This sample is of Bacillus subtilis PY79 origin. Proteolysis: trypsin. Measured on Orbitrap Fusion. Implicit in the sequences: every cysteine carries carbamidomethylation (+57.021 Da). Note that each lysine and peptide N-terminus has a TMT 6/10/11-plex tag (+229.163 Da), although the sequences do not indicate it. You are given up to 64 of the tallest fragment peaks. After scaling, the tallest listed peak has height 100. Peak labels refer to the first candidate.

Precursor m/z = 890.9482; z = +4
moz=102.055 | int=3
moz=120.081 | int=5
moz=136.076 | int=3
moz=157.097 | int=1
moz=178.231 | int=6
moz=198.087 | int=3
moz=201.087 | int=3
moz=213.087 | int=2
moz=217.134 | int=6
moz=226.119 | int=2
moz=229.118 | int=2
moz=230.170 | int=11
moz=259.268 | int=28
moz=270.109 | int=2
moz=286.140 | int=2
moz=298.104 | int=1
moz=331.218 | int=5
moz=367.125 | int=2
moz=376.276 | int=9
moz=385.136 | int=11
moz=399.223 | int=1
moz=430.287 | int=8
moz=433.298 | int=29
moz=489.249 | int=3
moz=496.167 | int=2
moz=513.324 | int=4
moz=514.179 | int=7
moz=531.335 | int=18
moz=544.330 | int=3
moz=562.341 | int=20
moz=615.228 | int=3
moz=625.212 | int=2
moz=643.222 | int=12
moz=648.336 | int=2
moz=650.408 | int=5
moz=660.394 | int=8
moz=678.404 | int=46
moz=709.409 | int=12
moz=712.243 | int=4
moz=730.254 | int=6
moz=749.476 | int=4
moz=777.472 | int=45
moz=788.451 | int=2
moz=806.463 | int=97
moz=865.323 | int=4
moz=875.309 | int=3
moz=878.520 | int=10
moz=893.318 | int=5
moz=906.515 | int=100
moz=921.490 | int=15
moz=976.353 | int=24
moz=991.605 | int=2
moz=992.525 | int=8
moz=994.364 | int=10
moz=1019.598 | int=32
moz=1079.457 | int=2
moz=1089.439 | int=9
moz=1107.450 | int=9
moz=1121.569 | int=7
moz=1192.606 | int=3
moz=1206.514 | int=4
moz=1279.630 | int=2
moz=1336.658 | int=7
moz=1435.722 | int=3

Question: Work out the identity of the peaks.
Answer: 102.06 [imm. E], 120.08 [imm. F], 136.08 [imm. Y], 157.10 [internal-VG], 201.09 [internal-AE], 213.09 [internal-PD], 229.12 [internal-VE], 230.17 [intact tag], 270.11 [internal-PDG], 331.22 [b1], 376.28 [y1], 385.14 [internal-PDGD], 430.29 [b2], 433.30 [y2], 513.32 [b3-18], 514.18 [internal-PDGDE], 531.34 [b3], 544.33 [y3-18], 562.34 [y3], 643.22 [internal-PDGDEE], 650.41 [a4], 660.39 [b4-18], 678.40 [b4], 709.41 [y4], 749.48 [a5], 777.47 [b5], 788.45 [y5-18], 806.46 [y5], 878.52 [a6], 906.52 [b6], 921.49 [y6], 991.61 [a7], 992.53 [y7], 1019.60 [b7], 1121.57 [y8], 1192.61 [y9], 1279.63 [y10], 1336.66 [y11], 1435.72 [y12]

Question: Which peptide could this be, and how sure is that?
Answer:
#1 TVTFVELPDGDEESYTIVGSAEADPFEGK (prob. 99%)

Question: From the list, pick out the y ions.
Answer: y1, y2, y3, y4, y5, y6, y7, y8, y9, y10, y11 and y12.

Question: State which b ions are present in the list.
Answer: b1, b2, b3, b4, b5, b6 and b7.

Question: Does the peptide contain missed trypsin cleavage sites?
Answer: It has none.